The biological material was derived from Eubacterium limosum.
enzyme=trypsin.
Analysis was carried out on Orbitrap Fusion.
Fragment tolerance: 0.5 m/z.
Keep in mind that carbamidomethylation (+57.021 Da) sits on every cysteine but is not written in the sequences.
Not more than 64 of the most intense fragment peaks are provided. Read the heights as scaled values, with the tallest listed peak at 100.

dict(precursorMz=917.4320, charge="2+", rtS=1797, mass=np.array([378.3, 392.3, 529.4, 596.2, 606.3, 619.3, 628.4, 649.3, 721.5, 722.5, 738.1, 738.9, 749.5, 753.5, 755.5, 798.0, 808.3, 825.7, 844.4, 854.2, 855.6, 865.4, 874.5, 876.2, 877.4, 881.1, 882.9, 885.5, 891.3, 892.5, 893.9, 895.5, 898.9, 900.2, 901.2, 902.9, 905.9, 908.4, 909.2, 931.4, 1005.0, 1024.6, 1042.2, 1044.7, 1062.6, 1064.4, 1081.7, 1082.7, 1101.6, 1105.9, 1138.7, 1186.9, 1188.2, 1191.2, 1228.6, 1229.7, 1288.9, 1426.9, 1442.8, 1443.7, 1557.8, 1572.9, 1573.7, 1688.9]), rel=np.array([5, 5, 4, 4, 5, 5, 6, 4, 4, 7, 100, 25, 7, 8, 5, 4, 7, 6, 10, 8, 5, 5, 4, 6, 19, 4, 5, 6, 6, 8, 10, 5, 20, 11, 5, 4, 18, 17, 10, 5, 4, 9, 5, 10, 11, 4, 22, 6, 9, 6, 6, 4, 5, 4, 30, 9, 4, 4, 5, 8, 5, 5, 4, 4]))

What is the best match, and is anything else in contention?
IYDTLFGM(+15.99)QTGTVEDK
Probability correct: 0.99
Other possibilities: none

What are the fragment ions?
749.5: y7 | 877.4: y8 | 1024.6: y9 | 1081.7: y10 | 1228.6: y11 | 1442.8: y13 | 1557.8: y14 | 392.3: b3 | 606.3: b5 | 753.5: b6 | 1443.7: b13 | 1572.9: b14 | 1426.9: b13-NH3 | 908.4: prec-H2O^2 | 1082.7: y10+i | 1229.7: y11+i

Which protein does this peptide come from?
Branched-chain-amino-acid aminotransferase (B2M23_04105, A0AAC9W5C7), residues 331 to 346; number of other genes with the same peptide: 1.

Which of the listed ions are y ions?
y7, y8, y9, y10, y11, y13 and y14.